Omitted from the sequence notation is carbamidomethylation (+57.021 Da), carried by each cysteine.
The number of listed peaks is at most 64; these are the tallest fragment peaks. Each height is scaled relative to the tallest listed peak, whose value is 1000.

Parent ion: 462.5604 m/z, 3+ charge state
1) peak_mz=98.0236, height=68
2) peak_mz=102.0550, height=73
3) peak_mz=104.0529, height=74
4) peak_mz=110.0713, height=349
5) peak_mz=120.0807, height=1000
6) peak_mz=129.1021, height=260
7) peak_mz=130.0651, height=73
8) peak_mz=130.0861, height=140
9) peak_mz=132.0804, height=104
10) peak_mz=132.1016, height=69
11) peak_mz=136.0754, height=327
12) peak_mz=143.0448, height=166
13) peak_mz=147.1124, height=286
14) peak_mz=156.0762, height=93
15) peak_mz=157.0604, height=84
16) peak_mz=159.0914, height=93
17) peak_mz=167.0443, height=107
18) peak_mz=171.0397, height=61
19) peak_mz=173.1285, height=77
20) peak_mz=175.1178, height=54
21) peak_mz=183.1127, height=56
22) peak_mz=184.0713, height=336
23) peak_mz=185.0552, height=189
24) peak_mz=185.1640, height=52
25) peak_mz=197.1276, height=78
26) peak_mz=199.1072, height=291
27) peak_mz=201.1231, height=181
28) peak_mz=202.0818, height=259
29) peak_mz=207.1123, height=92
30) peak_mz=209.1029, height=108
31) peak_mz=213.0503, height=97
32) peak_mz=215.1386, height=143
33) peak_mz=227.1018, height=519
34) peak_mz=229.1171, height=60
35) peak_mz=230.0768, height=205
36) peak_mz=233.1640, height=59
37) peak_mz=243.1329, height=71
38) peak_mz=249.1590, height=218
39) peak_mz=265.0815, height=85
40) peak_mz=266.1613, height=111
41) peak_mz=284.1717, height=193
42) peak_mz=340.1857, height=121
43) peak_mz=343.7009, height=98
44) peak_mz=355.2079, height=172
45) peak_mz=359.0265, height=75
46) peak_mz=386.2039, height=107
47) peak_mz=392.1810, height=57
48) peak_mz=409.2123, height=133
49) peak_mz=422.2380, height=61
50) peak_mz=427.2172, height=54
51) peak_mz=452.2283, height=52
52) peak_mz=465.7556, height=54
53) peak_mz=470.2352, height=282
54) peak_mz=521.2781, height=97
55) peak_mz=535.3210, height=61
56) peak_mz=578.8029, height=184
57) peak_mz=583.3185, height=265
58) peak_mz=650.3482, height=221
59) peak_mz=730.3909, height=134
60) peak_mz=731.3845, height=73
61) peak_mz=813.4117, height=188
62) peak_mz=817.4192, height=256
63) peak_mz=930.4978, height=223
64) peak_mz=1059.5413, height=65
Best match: NDPELSFLDAHK, very strong, 99%
Molecular formula: C61H92N16O21
Calculated monoisotopic mass: 1384.6623 Da
Precursor mass error: -2.1 ppm
Explained intensity: 66%
Backbone bonds with an ion: 10 of 11
Source protein: Chromodomain-helicase-DNA-binding protein 7 (CHD7, Q9P2D1)
Residues: 2118-2129
Organism: Homo sapiens
Order taken from the database: N1-D2
Fragment ions: [(147.1124, "y1"), (284.1717, "y2"), (355.2079, "y3"), (470.2352, "y4"), (583.3185, "y5"), (730.3909, "y6"), (817.4192, "y7"), (409.2123, "y7^2"), (930.4978, "y8"), (465.7556, "y8^2"), (1059.5413, "y9"), (578.8029, "y10^2"), (386.2039, "y10^3"), (230.0768, "b2"), (129.1021, "y1-18"), (130.0861, "y1-17"), (266.1613, "y2-18"), (452.2283, "y4-18"), (213.0503, "b2-17"), (202.0818, "a2"), (173.1285, "internal-LS-28"), (183.1127, "internal-LS-18"), (199.1072, "internal-PE-28"), (201.1231, "internal-LS"), (209.1029, "internal-AH"), (215.1386, "internal-EL-28"), (227.1018, "internal-PE"), (229.1171, "internal-LD"), (243.1329, "internal-EL"), (340.1857, "internal-PEL"), (427.2172, "internal-PELS"), (102.0550, "imm(E)"), (110.0713, "imm(H)"), (120.0807, "imm(F)")]

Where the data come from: The material is from Homo sapiens. The sample: strain: K562; treatment: none (nuclear proteome); extract: nuclear extract, FASP digest; method: label-free, SAX fractionation; fraction: SAX pH 6. Tandem mass spectra were obtained by HCD.